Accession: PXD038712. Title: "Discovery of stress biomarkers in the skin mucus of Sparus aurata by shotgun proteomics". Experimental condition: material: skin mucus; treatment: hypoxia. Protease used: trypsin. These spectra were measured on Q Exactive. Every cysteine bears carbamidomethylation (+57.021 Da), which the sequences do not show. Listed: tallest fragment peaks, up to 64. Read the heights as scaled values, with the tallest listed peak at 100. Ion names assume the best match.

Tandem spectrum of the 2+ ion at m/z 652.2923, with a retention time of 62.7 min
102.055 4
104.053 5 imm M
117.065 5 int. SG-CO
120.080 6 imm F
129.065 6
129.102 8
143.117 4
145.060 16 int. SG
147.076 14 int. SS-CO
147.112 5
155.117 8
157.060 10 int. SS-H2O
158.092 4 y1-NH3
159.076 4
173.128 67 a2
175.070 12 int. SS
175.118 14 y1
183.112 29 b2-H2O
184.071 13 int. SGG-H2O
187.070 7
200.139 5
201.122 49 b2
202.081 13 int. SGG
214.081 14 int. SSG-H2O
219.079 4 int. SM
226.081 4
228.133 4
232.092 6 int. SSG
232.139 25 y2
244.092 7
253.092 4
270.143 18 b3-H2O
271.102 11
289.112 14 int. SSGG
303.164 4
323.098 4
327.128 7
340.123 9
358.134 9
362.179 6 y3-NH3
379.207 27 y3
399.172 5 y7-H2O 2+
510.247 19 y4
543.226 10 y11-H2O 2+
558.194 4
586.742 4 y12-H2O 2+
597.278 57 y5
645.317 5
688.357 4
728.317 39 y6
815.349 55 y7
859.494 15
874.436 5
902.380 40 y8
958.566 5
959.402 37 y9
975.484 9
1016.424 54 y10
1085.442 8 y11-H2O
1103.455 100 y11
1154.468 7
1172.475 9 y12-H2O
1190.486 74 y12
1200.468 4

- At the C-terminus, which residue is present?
  Arginine (R)

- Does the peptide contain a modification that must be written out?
  No modification to report.

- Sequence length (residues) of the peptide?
  A total of 13 residues.

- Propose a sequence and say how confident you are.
  ISSGGSSMSMFGR (99%)

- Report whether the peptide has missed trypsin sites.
  None.

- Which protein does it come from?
  Keratin, type I cytoskeletal 13-like (LOC115575999, A0A671WEC4), residues 37 to 49.